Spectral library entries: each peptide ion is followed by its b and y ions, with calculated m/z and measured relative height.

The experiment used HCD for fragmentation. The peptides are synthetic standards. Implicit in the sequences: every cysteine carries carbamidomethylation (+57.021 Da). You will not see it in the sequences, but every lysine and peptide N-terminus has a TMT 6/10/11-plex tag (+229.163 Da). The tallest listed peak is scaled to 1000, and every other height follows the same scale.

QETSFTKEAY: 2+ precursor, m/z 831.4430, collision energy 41
	358.229 , 920 <b1+>
	487.271 , 1000 <b2+>
	588.319 , 560 <b3+>
	640.866 , 130 <b7++>
	675.351 , 900 <b4+>
	705.387 , 230 <b8++>
	739.419 , 310 <y4+>
	822.419 , 540 <b5+>
	840.466 , 320 <y5+>
	923.467 , 490 <b6+>
	987.535 , 170 <y6+>
	1074.567 , 180 <y7+>
	1175.615 , 120 <y8+>
	1304.657 , 110 <y9+>

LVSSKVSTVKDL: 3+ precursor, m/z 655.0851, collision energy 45
	343.254 , 1000 <b1+>
	442.323 , 350 <b2+>
	446.271 , 20 <y6++>
	487.326 , 130 <b5++>
	529.355 , 160 <b3+>
	536.860 , 60 <b6++>
	580.376 , 100 <b7++>
	604.387 , 210 <y3+>
	616.387 , 100 <b4+>
	630.900 , 80 <b8++>
	674.434 , 20 <y8++>
	680.434 , 30 <b9++>
	703.455 , 80 <y4+>
	717.950 , 10 <y9++>
	761.466 , 70 <y10++>
	804.503 , 60 <y5+>
	811.000 , 50 <y11++>
	891.535 , 150 <y6+>
	916.577 , 50 <b11++>
	973.645 , 30 <b5+>
	990.603 , 80 <y7+>
	1072.713 , 20 <b6+>
	1159.745 , 10 <b7+>
	1260.793 , 10 <b8+>
	1521.925 , 10 <y10+>

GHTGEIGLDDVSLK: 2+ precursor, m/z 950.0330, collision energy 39
	287.192 , 427 <b1+>
	376.276 , 987 <y1+>
	424.251 , 640 <b2+>
	441.238 , 80 <b7++>
	489.360 , 320 <y2+>
	525.298 , 293 <b3+>
	576.392 , 640 <y3+>
	582.320 , 267 <b4+>
	612.807 , 120 <b10++>
	675.460 , 773 <y4+>
	711.362 , 1000 <b5+>
	790.487 , 413 <y5+>
	806.941 , 53 <y13++>
	824.446 , 333 <b6+>
	881.468 , 253 <b7+>
	905.514 , 253 <y6+>
	994.552 , 160 <b8+>
	1075.620 , 440 <y8+>
	1109.579 , 400 <b9+>
	1188.704 , 173 <y9+>
	1224.606 , 586 <b10+>
	1317.746 , 67 <y10+>
	1323.674 , 120 <b11+>
	1374.768 , 253 <y11+>
	1475.815 , 120 <y12+>

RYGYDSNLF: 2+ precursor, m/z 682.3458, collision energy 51
	166.086 , 390 <y1+>
	279.170 , 30 <y2+>
	385.213 , 60 <b4++>
	386.271 , 270 <b1+>
	442.727 , 1000 <b5++>
	486.243 , 70 <b6++>
	543.264 , 70 <b7++>
	549.335 , 40 <b2+>
	606.356 , 180 <b3+>
	769.419 , 230 <b4+>
	884.446 , 610 <b5+>
	971.478 , 30 <b6+>
	1085.521 , 40 <b7+>

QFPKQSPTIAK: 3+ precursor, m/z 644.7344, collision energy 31
	358.229 , 450 <b1+>
	376.276 , 170 <y1+>
	379.752 , 50 <y5++>
	423.268 , 20 <y6++>
	447.313 , 270 <y2+>
	480.308 , 180 <b4++>
	505.297 , 380 <b2+>
	544.337 , 430 <b5++>
	560.397 , 140 <y3+>
	587.853 , 1000 <b6++>
	636.379 , 40 <b7++>
	661.445 , 110 <y4+>
	665.927 , 50 <y8++>
	686.903 , 250 <b8++>
	714.453 , 870 <y9++>
	743.445 , 220 <b9++>
	758.497 , 690 <y5+>
	778.964 , 170 <b10++>
	787.987 , 660 <y10++>
	845.529 , 240 <y6+>
	973.588 , 90 <y7+>
	1087.666 , 30 <b5+>
	1174.698 , 50 <b6+>
	1271.751 , 30 <b7+>

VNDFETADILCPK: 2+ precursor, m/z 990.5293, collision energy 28
	329.239 , 210 <b1+>
	376.276 , 120 <y1+>
	443.282 , 50 <b2+>
	473.328 , 1000 <y2+>
	558.308 , 580 <b3+>
	633.359 , 160 <y3+>
	705.377 , 60 <b4+>
	746.443 , 140 <y4+>
	834.419 , 140 <b5+>
	859.527 , 230 <y5+>
	935.467 , 60 <b6+>
	974.554 , 70 <y6+>
	1006.504 , 60 <b7+>
	1045.591 , 50 <y7+>
	1121.531 , 210 <b8+>
	1146.639 , 50 <y8+>
	1234.615 , 80 <b9+>
	1347.699 , 60 <b10+>
	1422.750 , 70 <y10+>
	1507.730 , 50 <b11+>